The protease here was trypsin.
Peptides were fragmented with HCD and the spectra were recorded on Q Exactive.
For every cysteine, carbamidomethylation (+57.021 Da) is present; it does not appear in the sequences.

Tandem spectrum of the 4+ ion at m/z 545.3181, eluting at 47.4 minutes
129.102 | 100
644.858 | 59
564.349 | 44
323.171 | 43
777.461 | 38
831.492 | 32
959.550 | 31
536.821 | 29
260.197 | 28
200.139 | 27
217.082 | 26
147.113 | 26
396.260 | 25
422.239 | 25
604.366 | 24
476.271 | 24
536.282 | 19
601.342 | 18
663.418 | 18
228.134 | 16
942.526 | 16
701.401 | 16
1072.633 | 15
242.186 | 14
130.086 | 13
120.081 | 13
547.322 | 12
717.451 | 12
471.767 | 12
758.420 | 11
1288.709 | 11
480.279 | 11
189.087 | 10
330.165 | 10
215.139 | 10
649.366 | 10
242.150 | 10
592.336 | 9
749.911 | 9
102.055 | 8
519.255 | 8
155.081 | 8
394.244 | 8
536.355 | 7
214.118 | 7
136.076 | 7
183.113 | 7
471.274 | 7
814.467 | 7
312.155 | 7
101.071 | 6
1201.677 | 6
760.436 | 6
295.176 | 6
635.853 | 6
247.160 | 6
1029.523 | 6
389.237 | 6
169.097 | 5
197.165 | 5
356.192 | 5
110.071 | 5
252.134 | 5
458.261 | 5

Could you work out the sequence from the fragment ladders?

Precursor: m/z 545.3181; charge: 4+; neutral mass: 2177.243 Da.

Beginning at water plus a proton (19.018), read the y ions from the C-terminus:
y1 147.113: +128.095 = K
y2 260.197: +113.084 = L/I
y3 389.237: +129.040 = E
y4 476.271: +87.034 = S
y5 604.366: +128.095 = K
y6 717.451: +113.085 = L/I
y7 831.492: +114.041 = N
y8 959.550: +128.058 = Q
y9 1072.633: +113.083 = L/I
y10 1201.677: +129.044 = E
y11 1288.709: +87.032 = S
Gap from the last y ion to MH+: 889.54 = a gap, left open

With a proton (1.007) as the starting point, the b ladder from the N-terminus reads:
b2 242.186: +241.179 = a gap, perhaps K + L/I
b4 396.260: +154.074 = a gap, perhaps G + P
b6 564.349: +168.089 = a gap, perhaps A + P
b7 663.418: +99.069 = V
b8 777.461: +114.043 = N

Between the cleavages of b 777.461 and y 1288.709, by the precursor mass: 113.09 = L/I

So far the sequence reads [241.179 Da][154.074 Da][168.089 Da]VNLSELQNLKSELK, with masses in place of the unread parts. Each L may be isoleucine.

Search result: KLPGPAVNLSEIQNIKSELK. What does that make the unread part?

KL weighs 241.179, for the gap of 241.179.
PG weighs 154.074, for the gap of 154.074.
PA weighs 168.090, for the gap of 168.089.
Calculated mass 2177.242 Da; observed 2177.243 Da.

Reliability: confident, 99%
Peak annotations: y(1)-H2O 129.102 | y(11)++ 644.858 | b(6) 564.349 | int. PGPA 323.171 | b(8) 777.461 | y(7) 831.492 | y(8) 959.550 | y(9)++ 536.821 | y(2) 260.197 | int. NL-CO 200.139 | int. SE 217.082 | y(1) 147.113 | b(4) 396.260 | int. PGPAV 422.239 | y(5) 604.366 | y(4) 476.271 | int. PGPAVN 536.282 | y(10)++ 601.342 | b(7) 663.418 | int. NL 228.134 | y(8)-NH3 942.526 | y(12)++ 701.401 | y(9) 1072.633 | b(2) 242.186 | y(1)-NH3 130.086 | b(6)-NH3 547.322 | y(6) 717.451 | y(8)-NH3++ 471.767 | y(13)++ 758.420 | y(11) 1288.709 | y(8)++ 480.279 | int. SE-CO 189.087 | int. LSE 330.165 | int. IQ 242.150 | y(10)-H2O++ 592.336 | y(13)-NH3++ 749.911 | immonium E 102.055 | int. PG 155.081 | a(6) 536.355 | int. VN 214.118 | y(8)-H2O++ 471.274 | y(7)-NH3 814.467 | int. LSE-H2O 312.155 | immonium Q 101.071 | y(10) 1201.677 | b(8)-NH3 760.436 | y(11)-H2O++ 635.853 | b(5)++ 247.160 | y(3) 389.237 | int. PA 169.097 | int. IQN 356.192 | int. PGP 252.134 | y(4)-H2O 458.261